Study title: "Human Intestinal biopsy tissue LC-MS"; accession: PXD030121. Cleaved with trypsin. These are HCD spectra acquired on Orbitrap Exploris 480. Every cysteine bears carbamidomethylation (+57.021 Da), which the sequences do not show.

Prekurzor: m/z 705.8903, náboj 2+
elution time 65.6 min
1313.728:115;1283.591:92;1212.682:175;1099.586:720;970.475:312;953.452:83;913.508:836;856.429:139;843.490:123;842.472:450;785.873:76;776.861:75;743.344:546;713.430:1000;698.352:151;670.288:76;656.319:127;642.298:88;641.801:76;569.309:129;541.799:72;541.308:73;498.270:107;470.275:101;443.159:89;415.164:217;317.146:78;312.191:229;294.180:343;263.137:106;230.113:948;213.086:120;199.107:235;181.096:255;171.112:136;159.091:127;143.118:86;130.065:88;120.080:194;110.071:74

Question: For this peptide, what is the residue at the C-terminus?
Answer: The residue is arginine (R).

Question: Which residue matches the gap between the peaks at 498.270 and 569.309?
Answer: With a residue mass of 71.037, alanine (A) matches the gap of 71.039.

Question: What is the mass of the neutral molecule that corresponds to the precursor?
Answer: 1409.766 Da, which is the difference m/z − 1.00728 multiplied by 2.

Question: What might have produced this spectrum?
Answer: PTLWAEPASVIAR
Match confidence: almost certain
Other possibilities: n/a

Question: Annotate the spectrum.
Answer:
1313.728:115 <y12>;1283.591:92 <?>;1212.682:175 <y11>;1099.586:720 <y10>;970.475:312 <?>;953.452:83 <?>;913.508:836 <y9>;856.429:139 <?>;843.490:123 <?>;842.472:450 <y8>;785.873:76 <?>;776.861:75 <?>;743.344:546 <?>;713.430:1000 <y7>;698.352:151 <b6>;670.288:76 <?>;656.319:127 <?>;642.298:88 <?>;641.801:76 <?>;569.309:129 <b5>;541.799:72 <?>;541.308:73 <a5>;498.270:107 <b4>;470.275:101 <a4>;443.159:89 <?>;415.164:217 <?>;317.146:78 <?>;312.191:229 <b3>;294.180:343 <b3-18>;263.137:106 <?>;230.113:948 <?>;213.086:120 <?>;199.107:235 <b2>;181.096:255 <b2-18>;171.112:136 <a2>;159.091:127 <immonium W>;143.118:86 <?>;130.065:88 <?>;120.080:194 <?>;110.071:74 <?>

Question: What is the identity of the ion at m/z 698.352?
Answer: m/z 698.352 corresponds to b6, i.e. the first 6 residues (PTLWAE), charge 1+.

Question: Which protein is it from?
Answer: Leukocyte immunoglobulin-like receptor subfamily B member 5 (LILRB5, O75023), residues 29 to 41.

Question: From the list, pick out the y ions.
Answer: y7, y8, y9, y10, y11 and y12.

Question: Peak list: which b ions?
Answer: b2, b3, b4, b5 and b6.